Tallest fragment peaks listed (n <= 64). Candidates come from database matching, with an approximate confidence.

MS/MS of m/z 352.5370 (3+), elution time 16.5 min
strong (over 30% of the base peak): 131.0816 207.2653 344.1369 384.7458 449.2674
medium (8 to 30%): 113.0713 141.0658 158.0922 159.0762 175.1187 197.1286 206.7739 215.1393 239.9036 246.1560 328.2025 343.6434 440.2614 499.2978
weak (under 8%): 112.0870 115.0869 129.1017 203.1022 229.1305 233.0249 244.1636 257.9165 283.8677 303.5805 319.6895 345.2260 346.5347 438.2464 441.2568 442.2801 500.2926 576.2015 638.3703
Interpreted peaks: 175.1187 is y1, 246.1560 is y2, 345.2260 is y3, 442.2801 is y4, 499.2978 is y5, 328.2025 is y6²⁺, 384.7458 is y7²⁺, 449.2674 is y8²⁺, 159.0762 is b2, 158.0922 is y1-NH3, 229.1305 is y2-NH3, 638.3703 is y6-NH3, 319.6895 is y6-NH3²⁺, 440.2614 is y8-H2O²⁺, 141.0658 is b2-H2O, 131.0816 is a2, 346.5347 is precursor-H2O³⁺, 197.1286 is int. PV, 112.0870 is R-NH3 immonium
Assignment: GTEIRGPVAR
Reliability: 99%
Mods: none
Elemental formula: C44H78N16O14
Monoisotopic mass: 1054.5883 Da
Mass error: +0.8 ppm
Cleavages seen: 8 of 9
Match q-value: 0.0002
Stretches of unproven order: G1-T2

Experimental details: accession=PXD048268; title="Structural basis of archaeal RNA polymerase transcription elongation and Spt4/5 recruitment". The sample comes from Pyrococcus furiosus. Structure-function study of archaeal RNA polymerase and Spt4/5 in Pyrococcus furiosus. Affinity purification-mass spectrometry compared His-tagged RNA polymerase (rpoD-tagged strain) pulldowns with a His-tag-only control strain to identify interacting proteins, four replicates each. Experimental condition: strain: HisOnly; material: His-tag affinity eluate from cell lysate; genotype: plasmid expressing 6xHis-tag only; treatment: pulldown bait: His-tag only (control); time: 12 hours growth; medium: half-strength SME with yeast extract, peptone, pyruvate; setting: 95 °C, anaerobic. Proteins were subjected to digestion with trypsin. Note that the instrument was Q Exactive HF.